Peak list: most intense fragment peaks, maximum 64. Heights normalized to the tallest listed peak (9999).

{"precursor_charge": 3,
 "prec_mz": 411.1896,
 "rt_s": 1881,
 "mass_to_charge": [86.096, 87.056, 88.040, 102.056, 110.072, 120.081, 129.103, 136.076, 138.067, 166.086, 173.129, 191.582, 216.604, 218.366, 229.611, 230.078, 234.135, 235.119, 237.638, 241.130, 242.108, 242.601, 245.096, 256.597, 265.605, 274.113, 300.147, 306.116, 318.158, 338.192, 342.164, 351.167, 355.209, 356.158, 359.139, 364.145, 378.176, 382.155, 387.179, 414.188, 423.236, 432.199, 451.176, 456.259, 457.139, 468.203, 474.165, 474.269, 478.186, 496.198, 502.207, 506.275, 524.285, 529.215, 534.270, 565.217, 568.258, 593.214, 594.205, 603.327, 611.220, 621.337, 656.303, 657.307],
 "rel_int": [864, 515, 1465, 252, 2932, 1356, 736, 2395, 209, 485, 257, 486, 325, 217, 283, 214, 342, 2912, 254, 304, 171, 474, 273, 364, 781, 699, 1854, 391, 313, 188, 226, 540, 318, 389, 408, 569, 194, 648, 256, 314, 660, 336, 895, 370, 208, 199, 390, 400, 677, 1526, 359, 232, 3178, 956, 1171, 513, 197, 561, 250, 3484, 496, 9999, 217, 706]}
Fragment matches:
- 166.086: y1 +F
- 423.236: y3 +RT
- 524.285: y4 +T
- 621.337: y5 +P
- 235.119: b2 +HP
- 382.155: b3 +M[+15.9949]
- 191.582: b3++
- 496.198: b4 +N
- 611.220: b5 +D
- 306.116: b5++
- 506.275: y4-H2O
- 603.327: y5-H2O
- 318.158: b3-CH4SO
- 364.145: b3-H2O
- 432.199: b4-CH4SO
- 478.186: b4-H2O
- 593.214: b5-H2O
- 594.205: b5-NH3
- 468.203: a4
- 230.078: int(ND)
- 245.096: int(PM[+15.9949])
- 355.209: int(PTR)
- 359.139: int(PM[+15.9949]N)
- 456.259: int(PTRT)
- 474.165: int(PM[+15.9949]ND)
- 87.056: immonium N
- 88.040: immonium D
- 110.072: immonium H
- 120.081: immonium F
Candidate peptides:
1) HPM[+15.9949]NDPTRTF | confident
Elemental formula: C52H78N16O17S
Monoisotopic mass: 1230.5452 Da
Mass error: +1.5 ppm
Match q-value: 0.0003
Source protein: Glycosylated lysosomal membrane protein (GLMP, Q8WWB7)
Protein positions: 176-185
Taxon: Homo sapiens
Observed mass: 1230.547 Da
Order taken from the database: H1-P2, R8-T9

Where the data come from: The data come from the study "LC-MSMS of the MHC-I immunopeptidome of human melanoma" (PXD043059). The material is from Homo sapiens. Experimental condition: extract: MHC class I immunoprecipitated peptides. The spectra come from peptides that were not subjected to protease digestion. Instrument | orbitrap.